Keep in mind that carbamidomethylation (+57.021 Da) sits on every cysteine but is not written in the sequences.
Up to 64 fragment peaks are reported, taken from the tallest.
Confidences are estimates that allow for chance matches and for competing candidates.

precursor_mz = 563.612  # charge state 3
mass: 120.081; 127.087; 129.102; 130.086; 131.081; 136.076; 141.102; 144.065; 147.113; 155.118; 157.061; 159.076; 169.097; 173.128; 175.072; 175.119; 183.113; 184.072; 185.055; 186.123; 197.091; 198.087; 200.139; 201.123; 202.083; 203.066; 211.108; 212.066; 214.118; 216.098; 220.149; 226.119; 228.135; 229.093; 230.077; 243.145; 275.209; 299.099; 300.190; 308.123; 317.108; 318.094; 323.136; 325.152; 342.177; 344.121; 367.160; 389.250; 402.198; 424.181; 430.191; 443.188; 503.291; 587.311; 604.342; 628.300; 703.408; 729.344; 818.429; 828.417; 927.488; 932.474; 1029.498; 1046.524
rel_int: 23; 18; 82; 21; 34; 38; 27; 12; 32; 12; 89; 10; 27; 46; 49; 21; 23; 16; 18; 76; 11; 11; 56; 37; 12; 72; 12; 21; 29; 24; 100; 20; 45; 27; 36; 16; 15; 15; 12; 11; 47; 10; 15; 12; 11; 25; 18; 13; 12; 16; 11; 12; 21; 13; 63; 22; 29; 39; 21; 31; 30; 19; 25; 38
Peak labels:
y1+ +K 147.113
y2+ +K 275.209
y3+ +N 389.250
y4+ +N 503.291
y5+ +T 604.342
y6+ +V 703.408
y7+ +D 818.429
y8+ +N 932.474
y9+ +N 1046.524
b2+ +SD 203.066
b3+ +N 317.108
b4+ +I 430.191
y1-H2O+ 129.102
y1-NH3+ 130.086
y5-NH3+ 587.311
y9-NH3+ 1029.498
b2-H2O+ 185.055
b3-H2O+ 299.099
a2+ 175.072
a4+ 402.198
internal NIN 342.177
internal NND 344.121
internal VNND 443.188
Hits:
1. SDNINVNNDVTNNKK: 99%
PTMs: none
Elemental formula: C67H113N23O28
Backbone bonds with an ion: 12 of 14
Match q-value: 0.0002
Source protein: Uncharacterized protein (PF3D7_0706500, C0H4L6)
Position in protein: 774-788

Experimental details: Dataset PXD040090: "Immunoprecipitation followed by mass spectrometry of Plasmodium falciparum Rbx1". The sample was prepared from Plasmodium falciparum 3D7. The enzyme used for digestion was trypsin. How were the spectra acquired? On Q Exactive HF, using HCD.